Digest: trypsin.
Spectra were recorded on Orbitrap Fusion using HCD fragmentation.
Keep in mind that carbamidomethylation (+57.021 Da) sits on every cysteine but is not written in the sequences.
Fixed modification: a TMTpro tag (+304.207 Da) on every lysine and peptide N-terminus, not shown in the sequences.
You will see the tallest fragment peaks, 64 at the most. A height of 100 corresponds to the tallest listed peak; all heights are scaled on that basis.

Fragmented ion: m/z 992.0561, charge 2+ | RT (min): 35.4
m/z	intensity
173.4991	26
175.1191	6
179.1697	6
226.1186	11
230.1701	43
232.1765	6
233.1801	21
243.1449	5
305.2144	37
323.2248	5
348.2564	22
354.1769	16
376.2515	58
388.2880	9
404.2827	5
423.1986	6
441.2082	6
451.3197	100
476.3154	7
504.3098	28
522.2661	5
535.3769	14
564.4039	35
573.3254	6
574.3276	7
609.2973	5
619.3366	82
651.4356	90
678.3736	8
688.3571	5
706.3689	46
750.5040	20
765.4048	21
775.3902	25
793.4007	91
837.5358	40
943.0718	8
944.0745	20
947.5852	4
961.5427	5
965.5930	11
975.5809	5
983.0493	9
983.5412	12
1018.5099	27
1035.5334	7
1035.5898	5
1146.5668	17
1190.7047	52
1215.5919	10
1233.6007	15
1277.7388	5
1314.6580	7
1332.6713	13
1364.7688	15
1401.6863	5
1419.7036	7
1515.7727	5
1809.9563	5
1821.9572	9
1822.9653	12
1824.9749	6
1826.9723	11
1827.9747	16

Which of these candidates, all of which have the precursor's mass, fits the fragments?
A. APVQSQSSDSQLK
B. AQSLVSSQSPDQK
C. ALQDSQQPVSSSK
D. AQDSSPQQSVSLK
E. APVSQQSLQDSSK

Best fit: D
Matched b and y ions by option: 5 for A, 3 for B, 2 for C, 19 for D and 3 for E.

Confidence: firm, 99%
Annotated peaks:
226.12  internal PQ
305.21  whole tag
348.26  a1
354.18  internal PQQ
376.25  b1
441.21  internal SPQQ
451.32  y1
476.32  a2
504.31  b2
564.40  y2
619.34  b3
651.44  y3
678.37  a4
688.36  b4-H2O
706.37  b4
750.50  y4
765.40  a5
775.39  b5-H2O
793.40  b5
837.54  y5
947.59  y6-H2O
965.59  y6
983.05  prec-H2O++
983.54  prec-NH3++
1018.51  b7
1146.57  b8
1190.70  y8
1215.59  b9-H2O
1233.60  b9
1277.74  y9
1314.66  b10-H2O
1332.67  b10
1364.77  y10
1401.69  b11-H2O
1419.70  b11
1515.77  b12-NH3